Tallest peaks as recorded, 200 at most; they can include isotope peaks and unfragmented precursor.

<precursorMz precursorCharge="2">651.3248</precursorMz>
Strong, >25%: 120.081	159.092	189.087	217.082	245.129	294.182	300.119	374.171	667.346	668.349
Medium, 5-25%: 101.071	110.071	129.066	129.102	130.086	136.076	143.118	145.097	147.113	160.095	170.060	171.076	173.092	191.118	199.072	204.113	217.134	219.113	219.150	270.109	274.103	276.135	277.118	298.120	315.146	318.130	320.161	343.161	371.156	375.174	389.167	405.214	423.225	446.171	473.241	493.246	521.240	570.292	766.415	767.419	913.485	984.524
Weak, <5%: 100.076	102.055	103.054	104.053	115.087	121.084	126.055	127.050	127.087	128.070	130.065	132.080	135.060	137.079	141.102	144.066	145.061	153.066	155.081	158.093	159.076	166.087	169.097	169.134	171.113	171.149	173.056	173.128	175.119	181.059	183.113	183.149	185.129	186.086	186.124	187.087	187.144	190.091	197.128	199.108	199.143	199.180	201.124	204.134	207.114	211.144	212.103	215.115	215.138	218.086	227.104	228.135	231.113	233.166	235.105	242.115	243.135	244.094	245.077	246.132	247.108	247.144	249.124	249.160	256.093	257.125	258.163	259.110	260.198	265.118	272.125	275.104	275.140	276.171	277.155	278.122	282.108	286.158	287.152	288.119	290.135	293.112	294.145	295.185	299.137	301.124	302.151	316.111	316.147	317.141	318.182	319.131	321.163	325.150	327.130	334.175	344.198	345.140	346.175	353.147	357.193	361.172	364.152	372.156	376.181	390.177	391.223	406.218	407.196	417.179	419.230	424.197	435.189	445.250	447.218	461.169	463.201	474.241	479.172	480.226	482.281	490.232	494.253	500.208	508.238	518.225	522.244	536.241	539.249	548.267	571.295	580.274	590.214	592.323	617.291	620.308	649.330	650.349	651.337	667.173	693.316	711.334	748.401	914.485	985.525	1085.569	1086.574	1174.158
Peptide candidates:
1) TDTAFVPFEFK (0.99)
Elemental formula: C63H88N12O18; Theoretical neutral mass: 1300.6340 Da; Precursor mass error: +0.8 ppm; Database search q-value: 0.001; Stretches of unproven order: T1-D2
Marked peaks:
  102.055 imm. E
  120.081 imm. F
  121.084 imm. F iso1
  129.102 y1-H2O+
  130.086 y1-NH3+
  145.097 internal TA-CO
  147.113 y1+
  155.081 internal TA-H2O
  169.134 internal VP-CO
  173.092 internal TA
  189.087 a2+
  190.091 a2+ iso1
  191.118 internal AF-CO
  197.128 internal VP
  199.072 b2-H2O+
  217.082 b2+
  217.134 internal PF-CO
  218.086 b2+ iso1
  219.113 internal AF
  219.150 internal FV-CO
  245.129 internal PF
  246.132 internal PF iso1
  247.144 internal FV
  249.124 internal FE-CO
  259.110 internal FE-H2O
  270.109 internal DTA-H2O
  276.171 y2-H2O+
  277.118 internal FE
  277.155 y2-NH3+
  278.122 internal FE iso1
  288.119 internal DTA
  290.135 a3+
  294.182 y2+
  295.185 y2+ iso1
  300.119 b3-H2O+
  301.124 b3-H2O+ iso1
  302.151 internal TAF-H2O
  318.130 b3+
  318.182 internal AFV
  319.131 b3+ iso1
  320.161 internal TAF
  321.163 internal TAF iso1
  334.175 y5++
  344.198 internal FVP
  361.172 a4+
  371.156 b4-H2O+
  372.156 b4-H2O+ iso1
  374.171 internal PFE
  375.174 internal PFE iso1
  376.181 internal PFE iso2
  389.167 b4+
  405.214 y3-H2O+
  406.218 y3-H2O+ iso1
  419.230 internal TAFV
  423.225 y3+
  435.189 internal DTAF
  473.241 internal VPFE
  474.241 internal VPFE iso1
  508.238 a5+
  518.225 b5-H2O+
  521.240 internal PFEF
  522.244 internal PFEF iso1
  536.241 b5+
  570.292 y4+
  571.295 y4+ iso1
  617.291 b6-H2O+
  649.330 y5-H2O+
  667.346 y5+
  668.349 y5+ iso1
  748.401 y6-H2O+
  766.415 y6+
  767.419 y6+ iso1
  913.485 y7+
  914.485 y7+ iso1
  984.524 y8+
  985.525 y8+ iso1
  1085.569 y9+
  1086.574 y9+ iso1

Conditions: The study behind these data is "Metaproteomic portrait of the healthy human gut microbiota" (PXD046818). Sample conditions: organism: human gut metagenome; material: feces; clinical group: healthy. Protein cleavage by trypsin. MS/MS on orbitrap, fragmentation by HCD.